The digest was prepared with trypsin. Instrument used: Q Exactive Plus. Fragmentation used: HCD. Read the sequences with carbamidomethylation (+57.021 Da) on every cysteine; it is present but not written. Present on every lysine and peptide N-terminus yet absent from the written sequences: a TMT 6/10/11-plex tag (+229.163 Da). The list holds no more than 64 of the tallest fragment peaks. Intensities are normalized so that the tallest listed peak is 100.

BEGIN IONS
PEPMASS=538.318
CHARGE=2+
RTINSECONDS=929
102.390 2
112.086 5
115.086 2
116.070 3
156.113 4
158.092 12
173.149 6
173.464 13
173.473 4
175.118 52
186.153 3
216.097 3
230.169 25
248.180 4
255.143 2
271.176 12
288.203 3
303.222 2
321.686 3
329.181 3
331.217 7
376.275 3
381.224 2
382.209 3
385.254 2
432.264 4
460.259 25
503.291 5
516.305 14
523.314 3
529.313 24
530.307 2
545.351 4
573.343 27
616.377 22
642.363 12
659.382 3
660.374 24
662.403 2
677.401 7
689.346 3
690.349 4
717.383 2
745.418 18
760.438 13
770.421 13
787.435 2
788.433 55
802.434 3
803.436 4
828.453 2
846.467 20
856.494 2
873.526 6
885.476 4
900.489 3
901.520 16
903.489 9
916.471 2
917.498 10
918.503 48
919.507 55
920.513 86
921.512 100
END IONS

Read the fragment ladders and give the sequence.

Converting the precursor at m/z 538.318 (2+) to neutral mass gives 1074.621 Da.

y ladder, starting at 19.018 for water plus a proton, read from the C-terminus:
y1 175.118: +156.100 = R
y2 288.203: +113.085 = L/I
y4 503.291: +215.088 = perhaps N + T, or Q + S (order unknown)
y5 616.377: +113.086 = L/I
y6 745.418: +129.041 = E
Remainder from the last y ion to MH+: 330.21 = T with the terminal +229.16

From a start of one proton (1.007), the b ions read from the N-terminal end:
b1 331.217: +330.210 = T with the terminal +229.16
b2 460.259: +129.042 = E
b3 573.343: +113.084 = L/I
b4 660.374: +87.031 = S
b5 788.433: +128.059 = Q
b6 901.520: +113.087 = L/I
Gap from the last b ion to MH+ - H2O: 156.10 = R

This spectrum was matched to TELSQLR, which has a computed mass of 1074.624 Da. Telling L from I takes more than these masses.

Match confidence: 99%
What each peak is:
788.433,b5
175.118,y1
573.343,b3
230.169,tag ion
460.259,b2
660.374,b4
529.313,parent-H2O^2
616.377,y5
745.418,y6
901.520,b6
770.421,b5-H2O
760.438,a5
271.176,y2-NH3
642.363,b4-H2O
158.092,y1-NH3
331.217,b1
873.526,a6
503.291,y4
112.086,R-NH3 immonium
432.264,a2
545.351,a3
329.181,internal LSQ
288.203,y2
216.097,internal SQ
303.222,a1